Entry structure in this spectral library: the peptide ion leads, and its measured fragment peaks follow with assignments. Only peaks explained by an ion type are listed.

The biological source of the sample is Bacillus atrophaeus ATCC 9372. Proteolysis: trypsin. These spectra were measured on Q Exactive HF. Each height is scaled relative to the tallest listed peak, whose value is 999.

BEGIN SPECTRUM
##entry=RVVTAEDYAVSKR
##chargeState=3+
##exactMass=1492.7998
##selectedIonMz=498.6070
质荷比 相对强度 归属
136.076 999 immonium Y
175.119 205 y1
201.087 26 internal-AE
216.134 38 internal-SK
227.065 34 internal-ED-H2O
235.108 35 internal-YA
245.077 39 internal-ED
245.161 64 y4^2+
251.103 56 internal-DY-CO
255.164 42 b5-H2O^2+
279.097 31 internal-DY
280.680 63 y5^2+
303.215 34 y2
316.113 30 internal-AED
355.245 73 b3
362.211 104 y6^2+
390.245 297 y3
419.727 34 y7^2+
438.284 58 b4-H2O
456.294 89 b4
489.313 450 y4
527.329 283 b5
560.351 442 y5
723.413 146 y6
753.388 36 b7-H2O
754.378 39 b7-NH3
771.399 774 b7
838.440 123 y7
934.462 106 b8
977.503 26 a9
1005.495 85 b9
END SPECTRUM
Conf.: 0.99

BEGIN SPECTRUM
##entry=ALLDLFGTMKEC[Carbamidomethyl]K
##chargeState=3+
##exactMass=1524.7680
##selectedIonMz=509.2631
质荷比 相对强度 归属
120.081 445 immonium F
129.102 370 y1-H2O
130.086 96 y1-NH3
147.113 168 y1
157.133 999 a2
185.128 361 b2
201.123 351 internal-LD-CO
229.116 304 internal-LD
233.165 102 internal-LF-CO
261.159 62 internal-LF
307.142 133 y2
342.201 142 internal-LLD
418.187 58 y7-H2O^2+
427.196 109 y7^2+
491.729 66 y8-H2O^2+
492.226 73 y8-NH3^2+
500.732 251 y8^2+
557.275 147 y9^2+
564.282 110 y4
614.787 204 y10^2+
662.325 67 y11-H2O^2+
671.328 218 y11^2+
695.322 99 y5
796.364 107 y6
835.379 130 y7-H2O
853.388 521 y7
1000.459 309 y8
1113.543 67 y9
END SPECTRUM
Conf.: 0.99